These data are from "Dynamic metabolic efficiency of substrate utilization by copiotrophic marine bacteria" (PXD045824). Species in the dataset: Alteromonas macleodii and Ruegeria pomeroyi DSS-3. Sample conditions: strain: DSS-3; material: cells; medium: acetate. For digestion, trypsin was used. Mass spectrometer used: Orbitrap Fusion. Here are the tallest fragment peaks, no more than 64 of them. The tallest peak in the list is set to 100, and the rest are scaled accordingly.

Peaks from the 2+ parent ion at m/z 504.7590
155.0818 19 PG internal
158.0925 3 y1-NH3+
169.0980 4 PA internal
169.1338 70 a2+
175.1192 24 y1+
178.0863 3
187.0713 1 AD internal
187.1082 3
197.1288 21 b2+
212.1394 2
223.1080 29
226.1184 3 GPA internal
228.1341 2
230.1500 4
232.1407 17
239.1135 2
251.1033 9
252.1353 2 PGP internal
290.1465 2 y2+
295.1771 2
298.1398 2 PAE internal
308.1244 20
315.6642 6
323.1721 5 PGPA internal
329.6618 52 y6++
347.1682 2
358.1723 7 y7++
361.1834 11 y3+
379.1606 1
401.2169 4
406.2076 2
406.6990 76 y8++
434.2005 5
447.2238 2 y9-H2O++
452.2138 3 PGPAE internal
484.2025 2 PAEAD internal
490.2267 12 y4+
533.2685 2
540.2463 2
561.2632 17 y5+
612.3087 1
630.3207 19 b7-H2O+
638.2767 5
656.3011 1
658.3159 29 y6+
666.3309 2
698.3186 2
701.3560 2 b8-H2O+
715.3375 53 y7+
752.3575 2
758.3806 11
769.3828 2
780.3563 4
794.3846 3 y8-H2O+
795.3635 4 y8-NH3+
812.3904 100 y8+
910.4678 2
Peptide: PVPGPAEADR [very high, 99%]
Formula: C43H69N13O15
Matched intensity: 79%
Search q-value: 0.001
From protein: DUF4177 domain-containing protein (SPO2848, Q5LPK0)
Taxon: Ruegeria pomeroyi
Precursor neutral mass: 1007.503 Da
Order not fixed by the main ion series: P1-V2